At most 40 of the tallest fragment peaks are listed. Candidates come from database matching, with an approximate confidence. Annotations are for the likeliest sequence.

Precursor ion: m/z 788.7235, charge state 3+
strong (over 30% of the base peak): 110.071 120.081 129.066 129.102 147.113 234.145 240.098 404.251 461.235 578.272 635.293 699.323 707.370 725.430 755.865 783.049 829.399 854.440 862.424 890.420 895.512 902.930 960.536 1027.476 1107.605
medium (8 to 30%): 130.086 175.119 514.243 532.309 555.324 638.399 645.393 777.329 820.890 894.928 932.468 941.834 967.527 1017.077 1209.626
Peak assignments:
110.07 H immonium
120.08 F immonium
129.10 y1-H2O
130.09 y1-NH3
147.11 y1
461.24 y4
514.24 b8^2
578.27 b9^2
635.29 b10^2
699.32 b11^2
707.37 y6
755.87 b12^2
777.33 b6
783.05 parent-NH3^3
820.89 b13-NH3^2
829.40 b13^2
854.44 y7
862.42 a7
890.42 b7
902.93 b14^2
967.53 y8
1027.48 b8
1209.63 y10
Candidates:
1) ERPC(+57.02)SFIHQNQLFFVNAEK [very high]
Modifications: carbamidomethylation on C4 | Calculated mass: 2363.1481 Da | Intensity explained: 64% | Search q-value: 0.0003 | Protein: Coatomer subunit alpha (COP1, P53622) | Position in protein: 326-344 | Organism: Saccharomyces cerevisiae | Stretches of unproven order: E1-F6, N16-E18

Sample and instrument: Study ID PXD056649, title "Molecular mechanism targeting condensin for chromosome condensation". Derived from Saccharomyces cerevisiae. Sample conditions: material: recombinant full-length Sgo1 with condensin holo-complex; treatment: BS3 crosslinking; extract: gel band, GluC then trypsin digest. Digestion enzyme: trypsin. Source instrument: Orbitrap Fusion Lumos.